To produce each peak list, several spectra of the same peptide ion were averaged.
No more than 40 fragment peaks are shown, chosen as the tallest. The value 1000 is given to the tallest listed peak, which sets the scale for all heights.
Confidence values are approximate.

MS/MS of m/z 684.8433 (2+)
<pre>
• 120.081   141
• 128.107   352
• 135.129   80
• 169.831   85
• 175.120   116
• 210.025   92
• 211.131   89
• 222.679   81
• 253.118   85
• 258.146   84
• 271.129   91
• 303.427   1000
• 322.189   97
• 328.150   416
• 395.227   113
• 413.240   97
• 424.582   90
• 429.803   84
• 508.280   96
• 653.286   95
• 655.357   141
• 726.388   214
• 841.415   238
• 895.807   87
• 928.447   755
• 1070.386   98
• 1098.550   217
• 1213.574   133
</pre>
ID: (ac)-LDGLSDAFSVFR (prob. 99%)
Formula: C62H93N15O20
Matched intensity: 60%
Explained peaks:
ion	m/z
F immonium	120.08
a1	128.11
y1	175.12
b2-H2O	253.12
GLS internal	258.15
b2	271.13
y2	322.19
b3	328.15
y4	508.28
y5	655.36
y6	726.39
y7	841.42
y8	928.45
y10	1098.55
y11	1213.57

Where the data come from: This one is from Escherichia coli. Ions fragmented via HCD.